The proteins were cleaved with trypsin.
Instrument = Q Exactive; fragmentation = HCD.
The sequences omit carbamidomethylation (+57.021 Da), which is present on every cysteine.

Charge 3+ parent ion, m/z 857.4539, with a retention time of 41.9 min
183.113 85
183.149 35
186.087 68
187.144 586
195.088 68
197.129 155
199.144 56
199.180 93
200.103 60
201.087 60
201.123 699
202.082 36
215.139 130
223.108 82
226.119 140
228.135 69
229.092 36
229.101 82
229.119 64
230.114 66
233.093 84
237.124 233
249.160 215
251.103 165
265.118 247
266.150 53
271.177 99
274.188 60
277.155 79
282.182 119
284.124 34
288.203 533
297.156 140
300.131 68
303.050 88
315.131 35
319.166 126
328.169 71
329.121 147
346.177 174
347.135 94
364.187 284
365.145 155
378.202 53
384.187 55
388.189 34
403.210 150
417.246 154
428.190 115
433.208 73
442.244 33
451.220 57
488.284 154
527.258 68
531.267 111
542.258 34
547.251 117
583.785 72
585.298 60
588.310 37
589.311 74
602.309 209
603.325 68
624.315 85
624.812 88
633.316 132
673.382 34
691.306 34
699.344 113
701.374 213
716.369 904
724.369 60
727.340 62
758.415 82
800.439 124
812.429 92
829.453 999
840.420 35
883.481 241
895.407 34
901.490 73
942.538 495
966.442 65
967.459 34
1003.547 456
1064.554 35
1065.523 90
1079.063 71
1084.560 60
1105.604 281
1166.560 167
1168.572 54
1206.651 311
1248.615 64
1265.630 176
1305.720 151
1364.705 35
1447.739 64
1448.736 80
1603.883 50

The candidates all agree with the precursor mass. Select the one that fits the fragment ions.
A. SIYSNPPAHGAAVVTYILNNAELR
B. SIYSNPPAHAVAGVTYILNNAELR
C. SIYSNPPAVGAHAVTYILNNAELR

SIYSNPPAHGAAVVTYILNNAELR, choice A. Per candidate, the matched b and y ions number 20 for A, 18 for B and 16 for C.

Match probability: 99%
Peak annotations:
mz,ion
288.203,y2
417.246,y3
488.284,y4
716.369,y6
829.453,y7
942.538,y8
1105.604,y9
1206.651,y10
1305.720,y11
1603.883,y15
1003.547,y19 2+
201.123,b2
364.187,b3
451.220,b4
967.459,b9
1166.560,b12
583.785,b12 2+
1265.630,b13
633.316,b13 2+
1364.705,b14
271.177,y2-NH3
585.298,y5-NH3
699.344,y6-NH3
812.429,y7-NH3
183.113,b2-H2O
346.177,b3-H2O
433.208,b4-H2O
547.251,b5-H2O
624.315,b13-H2O 2+
1447.739,b15-H2O
724.369,b15-H2O 2+
186.087,NA internal
195.088,HG internal
199.144,VV internal
200.103,GAA internal
201.087,AE internal
202.082,SN internal
223.108,YS-CO internal
228.135,LN internal
229.092,NN internal
233.093,YS-H2O internal
237.124,TY-CO internal
249.160,IY-CO internal
251.103,YS internal
265.118,TY internal
266.150,PPA internal
277.155,IY internal
300.131,NNA internal
315.131,NAE internal
347.135,YSN-H2O internal
365.145,YSN internal
378.202,TYI internal
403.210,PPAH internal
531.267,PPAHGA internal
624.812,b13-H2O 2+ iso1
1448.736,b15-H2O iso1